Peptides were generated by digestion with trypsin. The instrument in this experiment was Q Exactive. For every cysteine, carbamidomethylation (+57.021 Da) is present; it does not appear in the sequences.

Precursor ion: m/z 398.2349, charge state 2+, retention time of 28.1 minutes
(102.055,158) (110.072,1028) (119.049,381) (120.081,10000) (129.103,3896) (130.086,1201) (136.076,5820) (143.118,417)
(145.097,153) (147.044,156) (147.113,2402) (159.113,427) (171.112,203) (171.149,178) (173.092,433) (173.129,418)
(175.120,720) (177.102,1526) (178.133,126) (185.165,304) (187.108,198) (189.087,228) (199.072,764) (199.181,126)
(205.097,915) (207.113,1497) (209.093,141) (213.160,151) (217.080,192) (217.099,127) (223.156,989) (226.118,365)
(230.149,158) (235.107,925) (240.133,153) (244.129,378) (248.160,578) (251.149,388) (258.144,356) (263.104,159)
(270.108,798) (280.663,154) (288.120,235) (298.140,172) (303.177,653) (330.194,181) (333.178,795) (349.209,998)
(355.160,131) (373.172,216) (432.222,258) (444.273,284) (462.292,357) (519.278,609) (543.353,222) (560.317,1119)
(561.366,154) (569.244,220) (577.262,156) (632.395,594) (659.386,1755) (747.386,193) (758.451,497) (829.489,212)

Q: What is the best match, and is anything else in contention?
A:
#1 YAVITTK	very strong

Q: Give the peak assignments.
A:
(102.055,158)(?) (110.072,1028)(?) (119.049,381)(?) (120.081,10000)(?) (129.103,3896)(y1-H2O) (130.086,1201)(y1-NH3) (136.076,5820)(Y immonium) (143.118,417)(?)
(145.097,153)(?) (147.044,156)(?) (147.113,2402)(y1) (159.113,427)(?) (171.112,203)(?) (171.149,178)(?) (173.092,433)(?) (173.129,418)(?)
(175.120,720)(?) (177.102,1526)(?) (178.133,126)(?) (185.165,304)(?) (187.108,198)(?) (189.087,228)(?) (199.072,764)(?) (199.181,126)(?)
(205.097,915)(?) (207.113,1497)(a2) (209.093,141)(?) (213.160,151)(?) (217.080,192)(?) (217.099,127)(b2-H2O) (223.156,989)(?) (226.118,365)(?)
(230.149,158)(y2-H2O) (235.107,925)(b2) (240.133,153)(?) (244.129,378)(?) (248.160,578)(y2) (251.149,388)(?) (258.144,356)(?) (263.104,159)(?)
(270.108,798)(?) (280.663,154)(?) (288.120,235)(?) (298.140,172)(?) (303.177,653)(?) (330.194,181)(?) (333.178,795)(?) (349.209,998)(y3)
(355.160,131)(?) (373.172,216)(?) (432.222,258)(?) (444.273,284)(?) (462.292,357)(y4) (519.278,609)(?) (543.353,222)(y5-H2O) (560.317,1119)(?)
(561.366,154)(y5) (569.244,220)(?) (577.262,156)(?) (632.395,594)(y6) (659.386,1755)(?) (747.386,193)(?) (758.451,497)(?) (829.489,212)(?)
Further peaks fit a co-eluting peptide: FDTAVVKEQR (3+, m/z 398.22): y1 175.12, b2 263.10, y2 303.18, y3 432.22, y4 560.32, y5 659.39, y6 758.45, y7 829.49